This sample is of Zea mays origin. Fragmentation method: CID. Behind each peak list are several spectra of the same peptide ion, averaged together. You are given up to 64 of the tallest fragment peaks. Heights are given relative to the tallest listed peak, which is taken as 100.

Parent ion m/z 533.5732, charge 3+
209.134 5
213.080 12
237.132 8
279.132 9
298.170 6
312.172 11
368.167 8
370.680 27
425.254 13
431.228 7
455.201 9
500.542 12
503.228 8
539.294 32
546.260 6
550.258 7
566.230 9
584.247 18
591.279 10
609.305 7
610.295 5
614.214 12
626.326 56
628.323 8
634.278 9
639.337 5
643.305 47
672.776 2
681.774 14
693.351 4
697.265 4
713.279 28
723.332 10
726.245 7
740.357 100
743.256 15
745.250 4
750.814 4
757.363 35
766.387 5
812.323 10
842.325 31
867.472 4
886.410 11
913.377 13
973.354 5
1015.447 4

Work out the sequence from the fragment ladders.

The 3+ precursor ion, m/z 533.5732, has neutral mass 1597.698 Da.

y ions in order from the C-terminus, measured from water plus a proton (19.018):
y2 312.172: +293.154 = a mass that would fit H + R
y3 425.254: +113.082 = L/I
y4 539.294: +114.040 = N
y5 626.326: +87.032 = S
y6 757.363: +131.037 = M
y7 886.410: +129.047 = E
y8 1015.447: +129.037 = E
Step from the last y ion to MH+: 583.26 = a stretch that the mass alone does not identify

b-ion ladder, read starting at the N-terminus, from a single proton (1.007):
b2 237.132: +236.125 = a mass that would fit H + V
b3 368.167: +131.035 = M
b4 455.201: +87.034 = S
b5 584.247: +129.046 = E
b6 713.279: +129.032 = E
b7 842.325: +129.046 = E
b8 973.354: +131.029 = M

These steps get as far as <236.125>MSEEEMSNL<293.154>, leaving the gaps open. Mass does not tell L from I, so L stands for either.

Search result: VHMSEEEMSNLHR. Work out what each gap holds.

VH weighs 236.127, for the gap of 236.125.
HR weighs 293.160, for the gap of 293.154.
The whole peptide comes to 1597.698 Da, against 1597.698 measured.

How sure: 0.99
Assigned peaks: y2 (312.17), y3 (425.25), y4 (539.29), y5 (626.33), y6 (757.36), y7 (886.41), y8 (1015.45), y11^2+ (681.77), y12^3+ (500.54), b2 (237.13), b3 (368.17), b4 (455.20), b5 (584.25), b6 (713.28), b7 (842.33), b8 (973.35), y5-17 (609.31), y6-17^2+ (370.68), y11-18^2+ (672.78), b5-18 (566.23), a2 (209.13)